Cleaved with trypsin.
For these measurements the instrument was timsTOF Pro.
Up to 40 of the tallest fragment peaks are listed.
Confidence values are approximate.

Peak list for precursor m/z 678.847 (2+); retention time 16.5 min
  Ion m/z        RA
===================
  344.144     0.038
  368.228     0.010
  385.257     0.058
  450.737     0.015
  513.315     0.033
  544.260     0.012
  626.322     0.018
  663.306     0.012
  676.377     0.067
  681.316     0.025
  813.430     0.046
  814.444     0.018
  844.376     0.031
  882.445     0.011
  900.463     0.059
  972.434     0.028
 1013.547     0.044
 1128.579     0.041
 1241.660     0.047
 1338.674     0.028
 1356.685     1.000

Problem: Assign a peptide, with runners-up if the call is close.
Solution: DLDLSHYQPLR - near certain, 99%

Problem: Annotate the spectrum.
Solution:
* 385.257 = y3 +PLR
* 513.315 = y4 +Q
* 676.377 = y5 +Y
* 813.430 = y6 +H
* 900.463 = y7 +S
* 450.737 = y7²⁺
* 1013.547 = y8 +L
* 1128.579 = y9 +D
* 1241.660 = y10 +L
* 344.144 = b3 +DLD
* 544.260 = b5 +LS
* 681.316 = b6 +H
* 844.376 = b7 +Y
* 972.434 = b8 +Q
* 368.228 = y3-NH3
* 882.445 = y7-H2O
* 663.306 = b6-H2O
* 1356.685 = p

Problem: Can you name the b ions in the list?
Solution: b3, b5, b6, b7 and b8.